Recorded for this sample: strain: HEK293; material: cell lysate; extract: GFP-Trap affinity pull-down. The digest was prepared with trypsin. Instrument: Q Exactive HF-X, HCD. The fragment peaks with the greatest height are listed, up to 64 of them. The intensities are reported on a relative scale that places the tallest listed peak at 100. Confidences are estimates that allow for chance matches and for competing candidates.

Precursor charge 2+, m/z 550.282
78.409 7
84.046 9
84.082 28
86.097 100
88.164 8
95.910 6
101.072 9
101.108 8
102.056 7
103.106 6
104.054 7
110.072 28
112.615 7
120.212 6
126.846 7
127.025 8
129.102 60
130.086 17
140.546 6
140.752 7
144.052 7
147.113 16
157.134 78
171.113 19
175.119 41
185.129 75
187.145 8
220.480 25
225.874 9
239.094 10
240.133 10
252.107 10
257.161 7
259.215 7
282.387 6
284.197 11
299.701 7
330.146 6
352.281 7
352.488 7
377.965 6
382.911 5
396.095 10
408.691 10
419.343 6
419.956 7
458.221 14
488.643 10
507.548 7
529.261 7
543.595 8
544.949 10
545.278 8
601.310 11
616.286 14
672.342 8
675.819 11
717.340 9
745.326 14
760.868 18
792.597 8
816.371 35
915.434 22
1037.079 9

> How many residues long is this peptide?
Peptide length = 10 residues.

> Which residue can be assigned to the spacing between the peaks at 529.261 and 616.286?
The gap is 87.025, which matches serine (S), residue mass 87.032.

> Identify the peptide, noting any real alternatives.
1. ALVAESHNMK (near certain, 99%)

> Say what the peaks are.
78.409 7 unassigned
84.046 9 E-H2O immonium
84.082 28 K-NH3 immonium
86.097 100 L/I immonium
88.164 8 unassigned
95.910 6 unassigned
101.072 9 unassigned
101.108 8 K immonium
102.056 7 E immonium
103.106 6 unassigned
104.054 7 M immonium
110.072 28 H immonium
112.615 7 unassigned
120.212 6 unassigned
126.846 7 unassigned
127.025 8 unassigned
129.102 60 y1-H2O
130.086 17 y1-NH3
140.546 6 unassigned
140.752 7 unassigned
144.052 7 unassigned
147.113 16 y1
157.134 78 a2
171.113 19 internal VA
175.119 41 unassigned
185.129 75 b2
187.145 8 unassigned
220.480 25 unassigned
225.874 9 unassigned
239.094 10 unassigned
240.133 10 unassigned
252.107 10 unassigned
257.161 7 unassigned
259.215 7 unassigned
282.387 6 unassigned
284.197 11 b3
299.701 7 unassigned
330.146 6 unassigned
352.281 7 unassigned
352.488 7 unassigned
377.965 6 unassigned
382.911 5 unassigned
396.095 10 unassigned
408.691 10 y7++
419.343 6 unassigned
419.956 7 unassigned
458.221 14 y8++
488.643 10 unassigned
507.548 7 unassigned
529.261 7 y4
543.595 8 unassigned
544.949 10 unassigned
545.278 8 unassigned
601.310 11 unassigned
616.286 14 y5
672.342 8 unassigned
675.819 11 unassigned
717.340 9 unassigned
745.326 14 y6
760.868 18 unassigned
792.597 8 unassigned
816.371 35 y7
915.434 22 y8
1037.079 9 unassigned

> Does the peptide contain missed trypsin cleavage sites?
Zero.

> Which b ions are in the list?
b2 and b3.

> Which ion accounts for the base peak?
The signal at m/z 86.097 is annotated L/I immonium: the immonium ion of leucine or isoleucine.